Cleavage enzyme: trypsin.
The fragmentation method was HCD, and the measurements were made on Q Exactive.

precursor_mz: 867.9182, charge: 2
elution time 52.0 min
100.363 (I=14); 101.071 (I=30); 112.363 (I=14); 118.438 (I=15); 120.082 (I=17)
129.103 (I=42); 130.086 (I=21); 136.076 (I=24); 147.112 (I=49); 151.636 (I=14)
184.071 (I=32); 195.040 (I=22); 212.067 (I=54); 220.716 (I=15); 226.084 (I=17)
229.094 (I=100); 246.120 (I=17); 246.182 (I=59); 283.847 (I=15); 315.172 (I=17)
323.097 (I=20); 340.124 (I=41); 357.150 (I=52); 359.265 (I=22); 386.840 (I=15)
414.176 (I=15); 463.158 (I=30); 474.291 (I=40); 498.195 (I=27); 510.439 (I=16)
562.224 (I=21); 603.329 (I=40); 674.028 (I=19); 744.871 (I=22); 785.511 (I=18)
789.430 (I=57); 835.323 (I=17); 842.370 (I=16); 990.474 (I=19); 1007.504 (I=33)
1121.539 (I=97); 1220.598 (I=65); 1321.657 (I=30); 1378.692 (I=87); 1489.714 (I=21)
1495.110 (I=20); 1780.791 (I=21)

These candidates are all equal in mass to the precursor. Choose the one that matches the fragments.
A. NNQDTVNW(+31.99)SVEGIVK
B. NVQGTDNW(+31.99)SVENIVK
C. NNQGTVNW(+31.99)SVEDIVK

C, namely NNQGTVNW(+31.99)SVEDIVK.

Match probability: 0.90
Peak assignments:
* 147.112 = y1
* 246.182 = y2
* 359.265 = y3
* 474.291 = y4
* 603.329 = y5
* 789.430 = y7
* 1007.504 = y8
* 1121.539 = y9
* 1220.598 = y10
* 1321.657 = y11
* 1378.692 = y12
* 229.094 = b2
* 357.150 = b3
* 414.176 = b4
* 129.103 = y1-H2O
* 130.086 = y1-NH3
* 990.474 = y8-NH3
* 1489.714 = y13-NH3
* 744.871 = y13-H2O²⁺
* 212.067 = b2-NH3
* 340.124 = b3-NH3
* 498.195 = b5-NH3
* 101.071 = imm Q